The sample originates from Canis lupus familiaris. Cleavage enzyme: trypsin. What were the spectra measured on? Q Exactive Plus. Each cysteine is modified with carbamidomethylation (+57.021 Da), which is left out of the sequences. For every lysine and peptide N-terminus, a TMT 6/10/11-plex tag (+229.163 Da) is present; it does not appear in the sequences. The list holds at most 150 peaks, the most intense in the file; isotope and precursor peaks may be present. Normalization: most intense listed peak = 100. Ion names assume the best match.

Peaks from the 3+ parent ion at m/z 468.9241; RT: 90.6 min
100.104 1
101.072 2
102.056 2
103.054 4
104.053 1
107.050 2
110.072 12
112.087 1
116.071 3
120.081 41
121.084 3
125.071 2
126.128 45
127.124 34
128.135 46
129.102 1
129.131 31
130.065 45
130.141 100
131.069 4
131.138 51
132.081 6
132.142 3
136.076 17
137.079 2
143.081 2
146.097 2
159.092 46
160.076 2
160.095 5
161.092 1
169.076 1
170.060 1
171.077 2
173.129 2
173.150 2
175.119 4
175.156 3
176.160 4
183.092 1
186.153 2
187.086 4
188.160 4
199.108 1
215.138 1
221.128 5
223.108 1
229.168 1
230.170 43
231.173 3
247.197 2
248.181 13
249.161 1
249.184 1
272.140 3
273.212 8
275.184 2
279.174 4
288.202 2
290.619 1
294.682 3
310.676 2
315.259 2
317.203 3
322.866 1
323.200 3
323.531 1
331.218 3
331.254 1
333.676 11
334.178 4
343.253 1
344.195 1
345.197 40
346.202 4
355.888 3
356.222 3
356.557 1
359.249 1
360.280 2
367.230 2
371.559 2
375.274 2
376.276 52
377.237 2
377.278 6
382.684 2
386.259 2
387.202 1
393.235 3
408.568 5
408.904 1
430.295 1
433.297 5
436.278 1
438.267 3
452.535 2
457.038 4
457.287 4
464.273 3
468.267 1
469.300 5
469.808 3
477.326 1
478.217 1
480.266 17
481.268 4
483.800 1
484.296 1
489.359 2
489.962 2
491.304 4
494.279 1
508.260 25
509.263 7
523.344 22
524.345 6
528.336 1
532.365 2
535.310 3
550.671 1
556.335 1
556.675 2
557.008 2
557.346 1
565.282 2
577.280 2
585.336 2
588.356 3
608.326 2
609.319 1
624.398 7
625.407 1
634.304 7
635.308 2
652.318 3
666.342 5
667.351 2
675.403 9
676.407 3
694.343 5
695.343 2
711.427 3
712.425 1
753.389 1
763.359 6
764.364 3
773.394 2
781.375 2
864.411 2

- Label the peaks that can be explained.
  {"120.081": "immonium F", "121.084": "immonium F isotope", "126.128": "reporter ion", "127.124": "reporter ion", "128.135": "reporter ion", "129.131": "reporter ion", "130.141": "reporter ion", "131.138": "reporter ion", "132.142": "reporter ion isotope", "136.076": "immonium Y", "137.079": "immonium Y isotope", "159.092": "immonium W", "160.095": "immonium W isotope", "230.170": "cleaved tag", "231.173": "cleaved tag isotope", "317.203": "a1", "345.197": "b1", "346.202": "b1 isotope", "356.222": "y4^2+", "359.249": "y1-17", "376.276": "y1", "377.278": "y1 isotope", "480.266": "a2", "481.268": "a2 isotope", "508.260": "b2", "509.263": "b2 isotope", "523.344": "y2", "524.345": "y2 isotope", "624.398": "y3", "625.407": "y3 isotope", "666.342": "a3", "667.351": "a3 isotope", "694.343": "b3", "695.343": "b3 isotope", "711.427": "y4", "712.425": "y4 isotope", "763.359": "b4-18", "764.364": "b4-18 isotope", "781.375": "b4", "864.411": "b5-18"}

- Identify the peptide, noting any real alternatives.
  DYWSTFK - almost certain, 99%

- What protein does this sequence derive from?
  Apolipoprotein C-III (APOC3, A0A8P0PGY8), residues 259 to 265.

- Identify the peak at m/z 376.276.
  The m/z 376.276 peak is y1, meaning the last residue (K), charge 1+.